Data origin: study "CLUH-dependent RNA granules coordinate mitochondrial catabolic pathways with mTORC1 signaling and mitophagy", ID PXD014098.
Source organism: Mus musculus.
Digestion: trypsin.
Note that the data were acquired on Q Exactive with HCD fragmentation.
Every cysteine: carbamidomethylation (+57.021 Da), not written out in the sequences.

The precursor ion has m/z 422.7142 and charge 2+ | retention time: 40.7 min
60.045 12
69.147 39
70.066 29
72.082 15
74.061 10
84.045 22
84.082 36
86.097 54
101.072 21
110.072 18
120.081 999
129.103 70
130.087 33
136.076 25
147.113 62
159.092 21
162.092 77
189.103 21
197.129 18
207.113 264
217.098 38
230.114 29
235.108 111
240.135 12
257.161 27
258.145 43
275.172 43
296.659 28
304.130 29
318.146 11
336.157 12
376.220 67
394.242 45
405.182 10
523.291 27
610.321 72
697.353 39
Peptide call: FSSFTQK
Estimated confidence: 99%
Calculated monoisotopic mass: 843.4127 Da; Precursor mass error: +1.4 ppm; Bonds covered: 6 of 6; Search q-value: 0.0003; Organism: Mus musculus; Measured neutral mass: 843.414 Da; Order not shown by the fragments: none
Labelled peaks: imm S 60.045, imm T 74.061, imm Q-NH3 84.045, imm K-NH3 84.082, imm Q 101.072, imm F 120.081, y1-H2O 129.103, y1-NH3 130.087, y1 147.113, a2 207.113, b2-H2O 217.098, internal TQ 230.114, b2 235.108, y2-H2O 257.161, y2-NH3 258.145, y2 275.172, y5-H2O^2+ 296.659, b3-H2O 304.130, internal SFT-H2O 318.146, internal SFT 336.157, y3 376.220, y4 523.291, y5 610.321, y6 697.353